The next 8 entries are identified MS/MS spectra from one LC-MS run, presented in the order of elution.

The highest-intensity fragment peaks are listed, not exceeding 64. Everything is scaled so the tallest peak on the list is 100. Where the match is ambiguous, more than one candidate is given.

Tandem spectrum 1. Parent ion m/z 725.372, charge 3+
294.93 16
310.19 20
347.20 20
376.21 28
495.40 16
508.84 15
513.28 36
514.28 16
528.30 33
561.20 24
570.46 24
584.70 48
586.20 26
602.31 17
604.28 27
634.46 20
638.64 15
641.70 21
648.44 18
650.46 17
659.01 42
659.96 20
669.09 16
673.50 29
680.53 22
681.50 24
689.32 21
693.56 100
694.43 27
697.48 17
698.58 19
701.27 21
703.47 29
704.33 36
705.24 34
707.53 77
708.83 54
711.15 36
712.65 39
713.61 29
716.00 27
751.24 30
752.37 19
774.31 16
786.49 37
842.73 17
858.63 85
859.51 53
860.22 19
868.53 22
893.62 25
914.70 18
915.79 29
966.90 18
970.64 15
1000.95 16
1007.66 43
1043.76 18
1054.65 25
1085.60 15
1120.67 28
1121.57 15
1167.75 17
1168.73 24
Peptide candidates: {"[+229.1629]-DTNLGQPVIQQFEQDGR": "near certain, 99%"}
Assignments:
294.93 16 ?
310.19 20 ?
347.20 20 y(3)
376.21 28 ?
495.40 16 ?
508.84 15 ?
513.28 36 ?
514.28 16 ?
528.30 33 ?
561.20 24 y(9)(2+)
570.46 24 ?
584.70 48 b(9)(2+)
586.20 26 ?
602.31 17 ?
604.28 27 y(5)
634.46 20 ?
638.64 15 ?
641.70 21 ?
648.44 18 b(10)(2+)
650.46 17 ?
659.01 42 y(11)(2+)
659.96 20 ?
669.09 16 ?
673.50 29 b(4)
680.53 22 ?
681.50 24 ?
689.32 21 ?
693.56 100 ?
694.43 27 ?
697.48 17 ?
698.58 19 ?
701.27 21 ?
703.47 29 ?
704.33 36 ?
705.24 34 ?
707.53 77 ?
708.83 54 ?
711.15 36 ?
712.65 39 b(11)(2+)
713.61 29 ?
716.00 27 ?
751.24 30 y(6) or y(13)(2+)
752.37 19 ?
774.31 16 ?
786.49 37 ?
842.73 17 ?
858.63 85 b(6)
859.51 53 b(6) 13C
860.22 19 ?
868.53 22 ?
893.62 25 ?
914.70 18 b(14)(2+)
915.79 29 y(16)(2+)
966.90 18 ?
970.64 15 ?
1000.95 16 b(16)(2+)
1007.66 43 y(8)
1043.76 18 ?
1054.65 25 b(8)
1085.60 15 ?
1120.67 28 y(9)
1121.57 15 y(9) 13C
1167.75 17 b(9)
1168.73 24 ?

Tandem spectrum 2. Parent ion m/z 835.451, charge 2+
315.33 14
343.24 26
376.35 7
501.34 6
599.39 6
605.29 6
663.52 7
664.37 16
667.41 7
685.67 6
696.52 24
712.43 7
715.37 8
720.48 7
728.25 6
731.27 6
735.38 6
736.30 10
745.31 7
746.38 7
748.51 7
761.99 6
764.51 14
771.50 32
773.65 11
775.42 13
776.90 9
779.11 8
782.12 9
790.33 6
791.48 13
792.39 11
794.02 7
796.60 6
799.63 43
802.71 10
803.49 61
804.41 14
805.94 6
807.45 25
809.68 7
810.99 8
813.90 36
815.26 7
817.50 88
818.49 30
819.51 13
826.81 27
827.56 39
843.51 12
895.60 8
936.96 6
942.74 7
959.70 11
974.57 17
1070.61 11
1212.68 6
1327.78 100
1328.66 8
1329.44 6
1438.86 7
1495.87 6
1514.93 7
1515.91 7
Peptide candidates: {"[+229.1629]-IPC[+57.0215]QDMPPTLIR": "near certain, 99%"}
Assignments:
315.33 14 a(1)
343.24 26 b(1)
376.35 7 ?
501.34 6 ?
599.39 6 y(5)
605.29 6 ?
663.52 7 ?
664.37 16 y(11)(2+)
667.41 7 ?
685.67 6 ?
696.52 24 y(6)
712.43 7 ?
715.37 8 ?
720.48 7 ?
728.25 6 ?
731.27 6 ?
735.38 6 ?
736.30 10 ?
745.31 7 ?
746.38 7 ?
748.51 7 ?
761.99 6 ?
764.51 14 ?
771.50 32 ?
773.65 11 ?
775.42 13 ?
776.90 9 ?
779.11 8 ?
782.12 9 ?
790.33 6 ?
791.48 13 ?
792.39 11 ?
794.02 7 ?
796.60 6 ?
799.63 43 ?
802.71 10 ?
803.49 61 ?
804.41 14 ?
805.94 6 ?
807.45 25 ?
809.68 7 y(7)-H2O
810.99 8 ?
813.90 36 ?
815.26 7 ?
817.50 88 ?
818.49 30 ?
819.51 13 ?
826.81 27 precursor-H2O(2+)
827.56 39 y(7)
843.51 12 b(5)
895.60 8 ?
936.96 6 ?
942.74 7 ?
959.70 11 ?
974.57 17 b(6)
1070.61 11 y(9)
1212.68 6 y(10)-H2O
1327.78 100 y(11)
1328.66 8 y(11) 13C
1329.44 6 ?
1438.86 7 ?
1495.87 6 b(11)
1514.93 7 ?
1515.91 7 ?

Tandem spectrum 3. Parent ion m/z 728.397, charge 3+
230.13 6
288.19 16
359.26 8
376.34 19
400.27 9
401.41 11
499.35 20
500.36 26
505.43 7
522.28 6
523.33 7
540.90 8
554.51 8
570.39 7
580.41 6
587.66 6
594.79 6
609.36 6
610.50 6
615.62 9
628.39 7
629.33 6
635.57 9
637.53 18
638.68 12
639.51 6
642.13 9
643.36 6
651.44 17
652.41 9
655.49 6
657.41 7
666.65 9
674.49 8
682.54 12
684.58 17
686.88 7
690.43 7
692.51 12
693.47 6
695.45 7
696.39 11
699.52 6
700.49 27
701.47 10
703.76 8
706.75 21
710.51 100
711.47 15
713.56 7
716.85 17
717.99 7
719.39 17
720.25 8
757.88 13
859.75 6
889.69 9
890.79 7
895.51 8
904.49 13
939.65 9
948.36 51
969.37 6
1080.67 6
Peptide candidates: {"[+229.1629]-IFTVAQVDDNSIQM[+15.9949]K[+229.1629]": "near certain, 99%"}
Assignments:
230.13 6 ?
288.19 16 ?
359.26 8 y(1)-NH3
376.34 19 y(1)
400.27 9 ?
401.41 11 ?
499.35 20 ?
500.36 26 ?
505.43 7 ?
522.28 6 ?
523.33 7 y(2)
540.90 8 y(7)(2+)
554.51 8 ?
570.39 7 ?
580.41 6 ?
587.66 6 ?
594.79 6 ?
609.36 6 ?
610.50 6 ?
615.62 9 ?
628.39 7 ?
629.33 6 ?
635.57 9 ?
637.53 18 ?
638.68 12 ?
639.51 6 ?
642.13 9 ?
643.36 6 ?
651.44 17 y(3)
652.41 9 y(3) 13C
655.49 6 ?
657.41 7 ?
666.65 9 ?
674.49 8 ?
682.54 12 ?
684.58 17 ?
686.88 7 ?
690.43 7 b(4)
692.51 12 ?
693.47 6 ?
695.45 7 ?
696.39 11 ?
699.52 6 ?
700.49 27 ?
701.47 10 ?
703.76 8 ?
706.75 21 ?
710.51 100 b(11)(2+)
711.47 15 ?
713.56 7 ?
716.85 17 ?
717.99 7 ?
719.39 17 ?
720.25 8 ?
757.88 13 b(12)-H2O(2+)
859.75 6 ?
889.69 9 b(6)
890.79 7 ?
895.51 8 b(14)-H2O(2+)
904.49 13 b(14)(2+)
939.65 9 ?
948.36 51 y(6)-NH3
969.37 6 ?
1080.67 6 y(7)

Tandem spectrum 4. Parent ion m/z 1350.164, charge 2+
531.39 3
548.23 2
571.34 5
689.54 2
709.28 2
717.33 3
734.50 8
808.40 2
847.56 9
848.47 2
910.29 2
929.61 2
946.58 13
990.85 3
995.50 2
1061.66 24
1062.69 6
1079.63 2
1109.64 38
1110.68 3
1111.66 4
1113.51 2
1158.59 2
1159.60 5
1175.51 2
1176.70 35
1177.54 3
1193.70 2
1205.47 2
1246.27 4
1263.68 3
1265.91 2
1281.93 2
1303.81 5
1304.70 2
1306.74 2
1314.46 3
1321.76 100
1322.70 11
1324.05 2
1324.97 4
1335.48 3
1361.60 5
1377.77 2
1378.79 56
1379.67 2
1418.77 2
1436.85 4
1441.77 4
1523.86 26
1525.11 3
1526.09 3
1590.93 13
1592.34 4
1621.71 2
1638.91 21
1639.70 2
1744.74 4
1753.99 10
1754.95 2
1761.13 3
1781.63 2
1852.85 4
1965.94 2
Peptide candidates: {"[+229.1629]-LNGGYLVDDSDPDTSLFINVC[+57.0215]R": "near certain, 99%"}
Assignments:
531.39 3 y(4)-NH3
548.23 2 y(4)
571.34 5 b(4)
689.54 2 ?
709.28 2 ?
717.33 3 b(5)-NH3
734.50 8 b(5)
808.40 2 y(6)
847.56 9 b(6)
848.47 2 b(6) 13C
910.29 2 ?
929.61 2 b(7)-NH3
946.58 13 b(7)
990.85 3 ?
995.50 2 ?
1061.66 24 b(8)
1062.69 6 b(8) 13C
1079.63 2 ?
1109.64 38 y(9)
1110.68 3 y(9) 13C
1111.66 4 ?
1113.51 2 ?
1158.59 2 b(9)-H2O
1159.60 5 b(9)-NH3
1175.51 2 ?
1176.70 35 b(9)
1177.54 3 b(9) 13C
1193.70 2 ?
1205.47 2 ?
1246.27 4 ?
1263.68 3 b(10)
1265.91 2 ?
1281.93 2 ?
1303.81 5 y(11)-H2O
1304.70 2 ?
1306.74 2 ?
1314.46 3 ?
1321.76 100 y(11)
1322.70 11 y(11) 13C
1324.05 2 ?
1324.97 4 ?
1335.48 3 ?
1361.60 5 b(11)-NH3
1377.77 2 ?
1378.79 56 b(11)
1379.67 2 b(11) 13C
1418.77 2 y(12)-H2O
1436.85 4 y(12)
1441.77 4 ?
1523.86 26 y(13)
1525.11 3 ?
1526.09 3 ?
1590.93 13 b(13)
1592.34 4 ?
1621.71 2 y(14)-NH3
1638.91 21 y(14)
1639.70 2 ?
1744.74 4 ?
1753.99 10 y(15)
1754.95 2 y(15) 13C
1761.13 3 ?
1781.63 2 ?
1852.85 4 y(16)
1965.94 2 y(17)

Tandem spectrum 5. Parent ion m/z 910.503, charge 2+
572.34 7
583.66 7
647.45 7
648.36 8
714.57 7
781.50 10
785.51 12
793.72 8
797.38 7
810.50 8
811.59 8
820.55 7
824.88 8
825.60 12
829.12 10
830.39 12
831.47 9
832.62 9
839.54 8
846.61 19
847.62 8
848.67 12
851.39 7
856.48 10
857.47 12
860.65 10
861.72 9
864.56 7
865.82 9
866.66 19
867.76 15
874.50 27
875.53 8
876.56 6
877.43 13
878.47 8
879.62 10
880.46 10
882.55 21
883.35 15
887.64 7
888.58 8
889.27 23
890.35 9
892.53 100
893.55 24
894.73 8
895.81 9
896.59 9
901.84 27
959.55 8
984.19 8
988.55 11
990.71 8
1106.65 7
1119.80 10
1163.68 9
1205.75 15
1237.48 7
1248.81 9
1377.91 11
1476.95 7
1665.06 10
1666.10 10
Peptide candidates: {"[+229.1629]-NVEEEEFVLLTLR": "very likely, 90%"}
Assignments:
572.34 7 b(3)
583.66 7 ?
647.45 7 ?
648.36 8 ?
714.57 7 y(6)
781.50 10 ?
785.51 12 ?
793.72 8 ?
797.38 7 ?
810.50 8 ?
811.59 8 ?
820.55 7 ?
824.88 8 ?
825.60 12 ?
829.12 10 ?
830.39 12 b(5)
831.47 9 ?
832.62 9 ?
839.54 8 ?
846.61 19 ?
847.62 8 ?
848.67 12 ?
851.39 7 ?
856.48 10 ?
857.47 12 ?
860.65 10 ?
861.72 9 ?
864.56 7 ?
865.82 9 ?
866.66 19 ?
867.76 15 ?
874.50 27 ?
875.53 8 ?
876.56 6 ?
877.43 13 ?
878.47 8 ?
879.62 10 ?
880.46 10 ?
882.55 21 ?
883.35 15 ?
887.64 7 ?
888.58 8 ?
889.27 23 ?
890.35 9 ?
892.53 100 ?
893.55 24 ?
894.73 8 ?
895.81 9 ?
896.59 9 ?
901.84 27 precursor-H2O(2+)
959.55 8 b(6)
984.19 8 ?
988.55 11 ?
990.71 8 y(8)
1106.65 7 b(7)
1119.80 10 y(9)
1163.68 9 ?
1205.75 15 b(8)
1237.48 7 ?
1248.81 9 y(10)
1377.91 11 y(11)
1476.95 7 y(12)
1665.06 10 ?
1666.10 10 ?

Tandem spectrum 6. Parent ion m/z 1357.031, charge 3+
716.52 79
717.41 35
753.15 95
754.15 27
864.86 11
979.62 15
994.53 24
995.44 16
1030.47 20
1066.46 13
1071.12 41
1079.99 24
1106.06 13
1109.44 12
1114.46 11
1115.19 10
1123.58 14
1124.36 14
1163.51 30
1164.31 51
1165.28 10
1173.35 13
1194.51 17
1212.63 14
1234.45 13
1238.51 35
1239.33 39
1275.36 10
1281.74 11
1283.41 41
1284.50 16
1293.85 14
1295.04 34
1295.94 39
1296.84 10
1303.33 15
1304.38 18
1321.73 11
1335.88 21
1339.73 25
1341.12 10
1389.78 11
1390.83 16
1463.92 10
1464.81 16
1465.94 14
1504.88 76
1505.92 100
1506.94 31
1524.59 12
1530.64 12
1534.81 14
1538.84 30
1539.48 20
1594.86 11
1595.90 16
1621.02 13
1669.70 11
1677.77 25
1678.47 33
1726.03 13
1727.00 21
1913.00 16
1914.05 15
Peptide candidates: {"[+229.1629]-YC[+57.0215]VRPNSGIIDPGSIVTVSVMLQPFDYDPNEK[+229.1629]": "very likely, 90%"}
Assignments:
716.52 79 y(4)
717.41 35 y(4) 13C
753.15 95 b(11)(2+)
754.15 27 ?
864.86 11 ?
979.62 15 b(16)(2+)
994.53 24 y(6)
995.44 16 y(6) 13C
1030.47 20 b(17)(2+)
1066.46 13 ?
1071.12 41 ?
1079.99 24 b(18)(2+)
1106.06 13 y(17)(2+)
1109.44 12 y(7)
1114.46 11 ?
1115.19 10 ?
1123.58 14 b(19)(2+)
1124.36 14 ?
1163.51 30 b(8)
1164.31 51 ?
1165.28 10 ?
1173.35 13 ?
1194.51 17 ?
1212.63 14 ?
1234.45 13 ?
1238.51 35 b(21)(2+)
1239.33 39 ?
1275.36 10 ?
1281.74 11 ?
1283.41 41 y(21)(2+)
1284.50 16 ?
1293.85 14 ?
1295.04 34 b(22)(2+)
1295.94 39 ?
1296.84 10 ?
1303.33 15 ?
1304.38 18 ?
1321.73 11 ?
1335.88 21 ?
1339.73 25 ?
1341.12 10 y(22)(2+)
1389.78 11 b(10)
1390.83 16 ?
1463.92 10 ?
1464.81 16 y(10)-NH3
1465.94 14 y(10)-NH3 13C
1504.88 76 b(11)
1505.92 100 ?
1506.94 31 ?
1524.59 12 ?
1530.64 12 ?
1534.81 14 ?
1538.84 30 ?
1539.48 20 ?
1594.86 11 y(11)
1595.90 16 ?
1621.02 13 ?
1669.70 11 ?
1677.77 25 b(28)(2+)
1678.47 33 ?
1726.03 13 y(12) or b(29)(2+)
1727.00 21 ?
1913.00 16 ?
1914.05 15 ?

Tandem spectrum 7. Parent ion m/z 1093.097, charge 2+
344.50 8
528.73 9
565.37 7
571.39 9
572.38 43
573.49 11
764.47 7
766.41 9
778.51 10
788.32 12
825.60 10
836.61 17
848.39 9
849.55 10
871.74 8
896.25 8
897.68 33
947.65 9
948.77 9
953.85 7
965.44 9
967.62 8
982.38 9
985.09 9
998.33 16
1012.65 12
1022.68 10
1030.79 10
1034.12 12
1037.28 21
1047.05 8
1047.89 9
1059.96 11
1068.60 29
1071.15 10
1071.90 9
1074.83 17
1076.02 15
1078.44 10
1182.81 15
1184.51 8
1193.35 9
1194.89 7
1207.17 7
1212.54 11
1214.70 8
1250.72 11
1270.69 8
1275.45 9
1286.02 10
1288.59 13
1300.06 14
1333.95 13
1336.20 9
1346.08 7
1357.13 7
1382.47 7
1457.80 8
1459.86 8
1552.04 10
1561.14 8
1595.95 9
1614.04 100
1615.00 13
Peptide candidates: {"[+229.1629]-NLDPC[+57.0215]SSAVDALQALLLR": "very likely, 90%"}
Assignments:
344.50 8 ?
528.73 9 ?
565.37 7 ?
571.39 9 ?
572.38 43 b(3)
573.49 11 b(3) 13C
764.47 7 ?
766.41 9 ?
778.51 10 ?
788.32 12 ?
825.60 10 ?
836.61 17 ?
848.39 9 ?
849.55 10 ?
871.74 8 ?
896.25 8 ?
897.68 33 y(8)
947.65 9 ?
948.77 9 ?
953.85 7 ?
965.44 9 ?
967.62 8 ?
982.38 9 ?
985.09 9 ?
998.33 16 ?
1012.65 12 y(9)
1022.68 10 ?
1030.79 10 ?
1034.12 12 ?
1037.28 21 ?
1047.05 8 ?
1047.89 9 ?
1059.96 11 ?
1068.60 29 ?
1071.15 10 ?
1071.90 9 ?
1074.83 17 ?
1076.02 15 ?
1078.44 10 ?
1182.81 15 y(11)
1184.51 8 ?
1193.35 9 ?
1194.89 7 ?
1207.17 7 ?
1212.54 11 ?
1214.70 8 ?
1250.72 11 ?
1270.69 8 b(10)-H2O
1275.45 9 ?
1286.02 10 ?
1288.59 13 b(10)
1300.06 14 ?
1333.95 13 ?
1336.20 9 ?
1346.08 7 ?
1357.13 7 ?
1382.47 7 ?
1457.80 8 ?
1459.86 8 ?
1552.04 10 ?
1561.14 8 ?
1595.95 9 y(15)-H2O
1614.04 100 y(15)
1615.00 13 y(15) 13C

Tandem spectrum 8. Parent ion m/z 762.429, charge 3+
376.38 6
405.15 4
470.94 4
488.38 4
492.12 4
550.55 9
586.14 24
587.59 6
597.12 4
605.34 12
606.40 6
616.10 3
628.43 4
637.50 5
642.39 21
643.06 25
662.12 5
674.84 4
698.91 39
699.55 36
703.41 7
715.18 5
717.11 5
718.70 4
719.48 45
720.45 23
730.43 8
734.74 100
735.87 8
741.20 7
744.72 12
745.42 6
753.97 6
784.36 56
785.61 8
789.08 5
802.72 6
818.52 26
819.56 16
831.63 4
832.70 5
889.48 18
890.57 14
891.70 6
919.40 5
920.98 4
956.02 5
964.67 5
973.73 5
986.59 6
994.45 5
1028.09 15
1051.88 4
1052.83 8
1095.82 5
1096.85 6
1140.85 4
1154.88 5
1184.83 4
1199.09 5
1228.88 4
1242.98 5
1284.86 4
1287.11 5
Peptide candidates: {"[+229.1629]-LLAGDSEALALLAVNPFEGR": "very likely, 90%"}
Assignments:
376.38 6 ?
405.15 4 ?
470.94 4 ?
488.38 4 ?
492.12 4 ?
550.55 9 b(9)(2+)
586.14 24 b(10)(2+)
587.59 6 ?
597.12 4 ?
605.34 12 y(5)
606.40 6 y(5) 13C
616.10 3 ?
628.43 4 ?
637.50 5 ?
642.39 21 b(11)(2+)
643.06 25 ?
662.12 5 ?
674.84 4 ?
698.91 39 b(12)(2+)
699.55 36 b(5)
703.41 7 ?
715.18 5 ?
717.11 5 ?
718.70 4 ?
719.48 45 y(6)
720.45 23 y(6) 13C
730.43 8 ?
734.74 100 b(13)(2+)
735.87 8 ?
741.20 7 ?
744.72 12 ?
745.42 6 ?
753.97 6 ?
784.36 56 b(14)(2+)
785.61 8 ?
789.08 5 ?
802.72 6 ?
818.52 26 y(7)
819.56 16 y(7) 13C
831.63 4 ?
832.70 5 ?
889.48 18 y(8)
890.57 14 ?
891.70 6 ?
919.40 5 ?
920.98 4 ?
956.02 5 ?
964.67 5 ?
973.73 5 ?
986.59 6 b(8)
994.45 5 ?
1028.09 15 ?
1051.88 4 ?
1052.83 8 ?
1095.82 5 ?
1096.85 6 ?
1140.85 4 ?
1154.88 5 ?
1184.83 4 ?
1199.09 5 ?
1228.88 4 ?
1242.98 5 ?
1284.86 4 ?
1287.11 5 ?

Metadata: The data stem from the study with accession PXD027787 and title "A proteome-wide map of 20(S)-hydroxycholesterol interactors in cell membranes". Taxonomy: Mus musculus. A biotinylated, photoreactive chemoproteomics probe mimicking the osteogenic oxysterol 20(S)-hydroxycholesterol was used to map its protein interactors in membranes of living mouse fibroblasts. Probe pulldowns with competition by 20(S)-hydroxycholesterol and related sterols were quantified by TMT multiplexing or label-free analysis. Conditions of this sample: strain: NIH3T3; material: cell lysate; extract: biotinylated 20(S)-hydroxycholesterol probe pulldown; method: TMT10plex labelling, real-time search. The peptides result from digestion with trypsin. The fragmentation method was CID. Fragment tolerance: 0.5 m/z.